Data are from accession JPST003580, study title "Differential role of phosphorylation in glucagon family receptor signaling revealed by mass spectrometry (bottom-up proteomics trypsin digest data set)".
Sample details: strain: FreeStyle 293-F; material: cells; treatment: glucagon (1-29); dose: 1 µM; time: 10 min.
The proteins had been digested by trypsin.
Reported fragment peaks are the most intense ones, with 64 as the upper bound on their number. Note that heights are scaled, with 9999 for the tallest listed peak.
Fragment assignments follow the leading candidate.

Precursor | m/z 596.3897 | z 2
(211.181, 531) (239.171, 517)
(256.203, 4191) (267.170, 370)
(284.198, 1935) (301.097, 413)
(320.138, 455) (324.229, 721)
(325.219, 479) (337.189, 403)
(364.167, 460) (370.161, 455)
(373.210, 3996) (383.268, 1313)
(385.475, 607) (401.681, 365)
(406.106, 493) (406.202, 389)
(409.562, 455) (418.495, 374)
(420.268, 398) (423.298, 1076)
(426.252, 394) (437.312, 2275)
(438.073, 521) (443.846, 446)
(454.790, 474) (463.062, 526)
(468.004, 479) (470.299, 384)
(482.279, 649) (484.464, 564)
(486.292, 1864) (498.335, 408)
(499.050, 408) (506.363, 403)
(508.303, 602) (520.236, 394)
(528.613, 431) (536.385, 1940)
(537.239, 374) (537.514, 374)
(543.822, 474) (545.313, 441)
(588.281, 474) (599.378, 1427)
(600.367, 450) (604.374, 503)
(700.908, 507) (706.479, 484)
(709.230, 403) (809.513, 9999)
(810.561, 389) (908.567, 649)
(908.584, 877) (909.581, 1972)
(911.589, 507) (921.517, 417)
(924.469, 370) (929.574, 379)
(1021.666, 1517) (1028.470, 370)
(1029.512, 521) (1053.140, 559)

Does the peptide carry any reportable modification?
Yes - carbamidomethylation on the N-terminus.

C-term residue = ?
Lysine (K).

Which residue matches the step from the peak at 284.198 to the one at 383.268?
The step is 99.070; valine (V) has residue mass 99.068 and matches it.

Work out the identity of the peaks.
a2 at 256.203; b2 at 284.198; internal PIL at 324.229; y3 at 373.210; b3 at 383.268; internal LVPI at 423.298; internal PILL at 437.312; y8 2+ at 454.790; y4 at 486.292; y5 at 599.378; b6 at 706.479; y7 at 809.513; y8 at 908.584; y9 at 1021.666

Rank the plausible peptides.
(cam)-LLVPILLPEK, 0.85

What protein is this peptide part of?
Mannose-P-dolichol utilization defect 1 protein (MPDU1, O75352), residues 12 to 21.